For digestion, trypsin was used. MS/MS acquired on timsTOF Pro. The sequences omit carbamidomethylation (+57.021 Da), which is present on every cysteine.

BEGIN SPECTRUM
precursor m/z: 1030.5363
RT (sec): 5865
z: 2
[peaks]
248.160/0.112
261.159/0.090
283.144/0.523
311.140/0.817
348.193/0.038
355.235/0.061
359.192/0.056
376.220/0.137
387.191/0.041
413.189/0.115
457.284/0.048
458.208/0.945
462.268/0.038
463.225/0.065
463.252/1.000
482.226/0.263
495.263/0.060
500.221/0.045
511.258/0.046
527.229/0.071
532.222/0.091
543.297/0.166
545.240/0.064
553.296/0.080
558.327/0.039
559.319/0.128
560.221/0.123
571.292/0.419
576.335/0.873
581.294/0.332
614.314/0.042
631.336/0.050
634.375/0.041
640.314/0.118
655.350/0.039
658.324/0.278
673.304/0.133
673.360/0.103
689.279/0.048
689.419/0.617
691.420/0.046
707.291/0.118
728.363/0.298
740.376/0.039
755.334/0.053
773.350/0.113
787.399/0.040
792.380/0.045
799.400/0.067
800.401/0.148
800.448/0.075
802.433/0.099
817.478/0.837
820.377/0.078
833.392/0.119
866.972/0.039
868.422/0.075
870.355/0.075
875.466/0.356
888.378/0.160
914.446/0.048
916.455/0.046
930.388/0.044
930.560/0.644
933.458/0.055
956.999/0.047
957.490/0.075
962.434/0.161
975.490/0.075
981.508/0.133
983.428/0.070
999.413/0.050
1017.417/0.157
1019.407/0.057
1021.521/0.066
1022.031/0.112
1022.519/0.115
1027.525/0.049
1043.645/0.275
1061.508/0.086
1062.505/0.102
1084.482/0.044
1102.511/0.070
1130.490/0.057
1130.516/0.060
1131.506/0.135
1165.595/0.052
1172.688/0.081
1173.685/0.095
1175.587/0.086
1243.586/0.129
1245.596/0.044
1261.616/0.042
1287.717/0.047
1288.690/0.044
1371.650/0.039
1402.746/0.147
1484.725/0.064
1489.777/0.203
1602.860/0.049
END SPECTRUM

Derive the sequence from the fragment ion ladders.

With a charge of 2+, the precursor at m/z 1030.5363 amounts to 2059.058 Da as a neutral molecule.

y series from the C-terminal end, starting value H2O + H+ (19.018):
y2 248.160: +229.142 = a gap, perhaps K + T
y3 376.220: +128.060 = Q
y4 463.252: +87.032 = S
y5 576.335: +113.083 = L/I
y6 689.419: +113.084 = L/I
y7 817.478: +128.059 = Q
y8 930.560: +113.082 = L/I
y9 1043.645: +113.085 = L/I
y10 1172.688: +129.043 = E
y11 1287.717: +115.029 = D
y12 1402.746: +115.029 = D
y13 1489.777: +87.031 = S
y14 1602.860: +113.083 = L/I
Spacing between the final y ion and MH+: 457.21 = residues not identified by this step

The b-ion series, read from the N-terminus, with a start of 1.007 (one proton):
b2 311.140: +310.133 = a gap, perhaps F + Y
b3 458.208: +147.068 = F
b4 571.292: +113.084 = L/I
b5 658.324: +87.032 = S
b6 773.350: +115.026 = D
b7 888.378: +115.028 = D
b8 1017.417: +129.039 = E
b10 1243.586: +226.169 = maybe L/I + L/I
b11 1371.650: +128.064 = Q
b12 1484.725: +113.075 = L/I

So far the sequence reads {310.133}FLSDDELLQLLSQ{229.142}, with masses in place of the unread parts. L = Leu or Ile.

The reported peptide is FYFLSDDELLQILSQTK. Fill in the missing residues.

310.133 = FY (calculated 310.132)
229.142 = TK (calculated 229.143)
The whole peptide comes to 2059.051 Da, against 2059.058 measured.

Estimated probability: 0.99
Interpreted peaks:
248.160,y2
261.159,int. FL
283.144,a2
311.140,b2
348.193,int. FLS
355.235,int. LLQ
359.192,y3-NH3
376.220,y3
458.208,b3
463.252,y4
511.258,int. YFLS
543.297,a4
558.327,y5-H2O
571.292,b4
576.335,y5
640.314,b5-H2O
658.324,b5
689.419,y6
755.334,b6-H2O
773.350,b6
800.448,y7-NH3
817.478,y7
875.466,y15++
888.378,b7
930.560,y8
956.999,y16++
999.413,b8-H2O
1017.417,b8
1021.521,prec-H2O++
1022.031,prec-H2O++ iso1
1043.645,y9
1172.688,y10
1173.685,y10 iso1
1243.586,b10
1287.717,y11
1371.650,b11
1402.746,y12
1484.725,b12
1489.777,y13
1602.860,y14